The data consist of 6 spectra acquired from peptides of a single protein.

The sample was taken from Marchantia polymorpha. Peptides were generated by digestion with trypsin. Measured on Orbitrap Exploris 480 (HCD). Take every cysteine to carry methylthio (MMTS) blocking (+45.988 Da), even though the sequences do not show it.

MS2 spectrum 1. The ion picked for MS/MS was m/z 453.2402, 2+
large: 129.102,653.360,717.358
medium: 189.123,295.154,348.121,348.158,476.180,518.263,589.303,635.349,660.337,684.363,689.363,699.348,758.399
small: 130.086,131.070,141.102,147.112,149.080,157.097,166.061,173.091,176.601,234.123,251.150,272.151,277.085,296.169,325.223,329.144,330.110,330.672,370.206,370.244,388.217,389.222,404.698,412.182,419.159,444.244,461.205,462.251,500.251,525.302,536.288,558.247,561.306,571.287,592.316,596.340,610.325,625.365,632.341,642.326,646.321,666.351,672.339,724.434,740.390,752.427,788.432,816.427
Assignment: KLM(+15.99)EAAGVA - firm
Marked peaks:
189.12,y2
295.15,b5^2
325.22,b3-CH4SO
329.14,internal EAAG
330.11,internal M(+15.99)EA-H2O
330.67,b6^2
348.12,internal M(+15.99)EA
388.22,y5
389.22,b3
419.16,internal M(+15.99)EAA
461.21,internal LM(+15.99)EA
500.25,b4-H2O
518.26,b4
525.30,b5-CH4SO
561.31,a5
571.29,b5-H2O
589.30,b5
596.34,b6-CH4SO
632.34,a6
642.33,b6-H2O
653.36,b7-CH4SO
660.34,b6
689.36,a7
699.35,b7-H2O
717.36,b7
752.43,b8-CH4SO
788.43,a8
816.43,b8

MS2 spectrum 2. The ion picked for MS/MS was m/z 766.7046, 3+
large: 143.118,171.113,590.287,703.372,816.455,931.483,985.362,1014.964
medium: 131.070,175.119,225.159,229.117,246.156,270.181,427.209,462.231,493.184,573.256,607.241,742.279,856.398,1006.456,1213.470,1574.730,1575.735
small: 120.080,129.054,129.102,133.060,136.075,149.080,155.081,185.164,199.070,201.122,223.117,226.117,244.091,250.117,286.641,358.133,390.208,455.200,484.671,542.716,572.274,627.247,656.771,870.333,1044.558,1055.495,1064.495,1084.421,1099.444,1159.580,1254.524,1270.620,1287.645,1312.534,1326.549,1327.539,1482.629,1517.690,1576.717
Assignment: AVVPGYHGDDQDIDLLQSEAR - firm
Marked peaks:
136.08,imm(Y)
143.12,a2
155.08,internal PG
171.11,b2
175.12,y1
201.12,internal DI-CO
229.12,internal DI
244.09,internal DQ
246.16,y2
270.18,b3
286.64,y5-H2O^2
455.20,internal PGYH
462.23,y4
572.27,y5-H2O
573.26,y5-NH3
590.29,y5
627.25,internal PGYHGD
703.37,y6
816.46,y7
856.40,y15^2
931.48,y8
1006.46,y18-NH3^2
1014.96,y18^2
1044.56,y9
1055.50,y19-H2O^2
1064.50,y19^2
1159.58,y10
1254.52,b12
1270.62,y11-NH3
1287.65,y11
1482.63,b14
1517.69,y13
1574.73,y14
1575.74,y14 iso1

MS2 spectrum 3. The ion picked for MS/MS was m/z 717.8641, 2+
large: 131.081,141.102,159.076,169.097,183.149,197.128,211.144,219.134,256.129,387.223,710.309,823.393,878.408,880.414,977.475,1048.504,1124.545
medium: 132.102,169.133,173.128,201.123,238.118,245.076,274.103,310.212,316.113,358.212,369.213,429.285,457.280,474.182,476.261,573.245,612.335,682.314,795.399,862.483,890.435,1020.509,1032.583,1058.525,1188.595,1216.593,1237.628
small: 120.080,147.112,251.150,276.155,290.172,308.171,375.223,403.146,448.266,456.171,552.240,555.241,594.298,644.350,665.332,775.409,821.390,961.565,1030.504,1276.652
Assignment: SADEAVHIGPAPASL - firm
Marked peaks:
131.08,a2
132.10,y1
141.10,internal PA-CO
159.08,b2
169.10,internal PA
201.12,y2-H2O
219.13,y2
238.12,internal PAS-H2O
245.08,internal DE
251.15,internal HI
256.13,internal PAS
274.10,b3
290.17,y3
308.17,internal AVH
316.11,internal ADE
369.21,y4-H2O
387.22,y4
403.15,b4
456.17,b5-H2O
474.18,b5
555.24,b6-H2O
573.25,b6
612.34,y7
682.31,a7
710.31,b7
795.40,a8
823.39,b8
862.48,y9
880.41,b9
977.48,b10
1020.51,a11
1032.58,y11
1048.50,b11
1188.60,a13
1216.59,b13
1276.65,y13

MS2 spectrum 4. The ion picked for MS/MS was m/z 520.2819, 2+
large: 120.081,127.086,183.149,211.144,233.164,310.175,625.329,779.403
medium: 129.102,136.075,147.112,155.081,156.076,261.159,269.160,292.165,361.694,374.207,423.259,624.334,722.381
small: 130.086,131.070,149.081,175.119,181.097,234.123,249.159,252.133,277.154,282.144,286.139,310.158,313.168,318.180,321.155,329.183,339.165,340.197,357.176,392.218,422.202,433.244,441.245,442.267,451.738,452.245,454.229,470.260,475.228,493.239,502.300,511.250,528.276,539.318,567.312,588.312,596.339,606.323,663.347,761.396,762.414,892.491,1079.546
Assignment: FIGPPSTAIH - firm
Marked peaks:
120.08,imm(F)
127.09,internal GP-CO
155.08,internal GP
156.08,y1
233.16,a2
252.13,internal GPP
261.16,b2
269.16,y2
282.14,internal PPS
286.14,internal PST
313.17,y6^2
318.18,b3
339.17,internal GPPS
340.20,y3
357.18,internal PSTA
361.69,y7^2
441.25,y4
454.23,internal PPSTA
470.26,internal PSTAI
528.28,y5
567.31,internal PPSTAI
625.33,y6
722.38,y7
761.40,y8-H2O
779.40,y8
892.49,y9

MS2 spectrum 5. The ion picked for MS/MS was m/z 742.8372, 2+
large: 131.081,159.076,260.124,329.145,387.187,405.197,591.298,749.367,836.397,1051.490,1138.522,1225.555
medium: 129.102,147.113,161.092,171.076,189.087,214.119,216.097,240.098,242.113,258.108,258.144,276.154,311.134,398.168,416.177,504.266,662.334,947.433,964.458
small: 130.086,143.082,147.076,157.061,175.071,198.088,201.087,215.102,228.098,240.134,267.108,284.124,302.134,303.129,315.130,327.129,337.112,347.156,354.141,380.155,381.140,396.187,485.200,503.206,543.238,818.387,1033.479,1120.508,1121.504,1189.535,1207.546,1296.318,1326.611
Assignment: SATSSSQSSASVEEK - firm
Marked peaks:
129.10,y1-H2O
130.09,y1-NH3
131.08,a2
147.08,internal SS-CO
147.11,y1
157.06,internal SS-H2O
159.08,b2
161.09,internal TS-CO
171.08,internal TS-H2O
175.07,internal SS
189.09,internal TS
198.09,internal SQ-H2O
216.10,internal SQ
242.11,b3-H2O
258.14,y2-H2O
260.12,b3
276.15,y2
303.13,internal SSQ
329.15,b4-H2O
347.16,b4
387.19,y3-H2O
405.20,y3
416.18,b5-H2O
503.21,b6-H2O
504.27,y4
591.30,y5
662.33,y6
749.37,y7
818.39,y8-H2O
836.40,y8
947.43,y9-NH3
964.46,y9
1033.48,y10-H2O
1051.49,y10
1120.51,y11-H2O
1121.50,y11-NH3
1138.52,y11
1207.55,y12-H2O
1225.56,y12
1326.61,y13

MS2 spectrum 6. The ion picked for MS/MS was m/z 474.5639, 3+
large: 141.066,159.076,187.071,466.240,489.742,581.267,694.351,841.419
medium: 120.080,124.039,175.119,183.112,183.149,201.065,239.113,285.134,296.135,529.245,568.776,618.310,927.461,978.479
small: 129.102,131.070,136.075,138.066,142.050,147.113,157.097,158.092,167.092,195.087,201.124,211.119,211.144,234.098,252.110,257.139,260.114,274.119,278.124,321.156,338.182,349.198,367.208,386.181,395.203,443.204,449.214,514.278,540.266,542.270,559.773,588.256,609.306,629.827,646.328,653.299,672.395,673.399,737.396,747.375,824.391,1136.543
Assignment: GEVGTHFIDQYR - firm
Marked peaks:
120.08,imm(F)
129.10,internal VG-CO
136.08,imm(Y)
157.10,internal VG
158.09,y1-NH3
159.08,a2
175.12,y1
187.07,b2
211.12,internal TH-CO
239.11,internal TH
257.14,internal HF-CO
278.12,internal GTH-H2O
285.13,internal HF
296.14,internal GTH
321.16,y2-NH3
338.18,y2
386.18,internal THF
395.20,internal VGTH
443.20,internal GTHF
449.21,y3-NH3
466.24,y3
489.74,y7^2
540.27,y8^2
559.77,y9-H2O^2
568.78,y9^2
581.27,b6
609.31,y10-H2O^2
618.31,y10^2
694.35,y5
824.39,y6-NH3
841.42,b8
978.48,y7
1136.54,y9

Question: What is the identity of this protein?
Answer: Methylcrotonoyl-CoA carboxylase subunit alpha, mitochondrial (AXG93_3437s1140, A0A176W0T2).

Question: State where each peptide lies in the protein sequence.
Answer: SATSSSQSSASVEEK (58-72), SADEAVHIGPAPASL (119-133), FIGPPSTAIH (177-186), KLMEAAGVA (196-204), AVVPGYHGDDQDIDLLQSEAR (204-224), GEVGTHFIDQYR (511-522).

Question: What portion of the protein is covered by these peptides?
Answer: Coverage by residue: 81 of 803 (10%).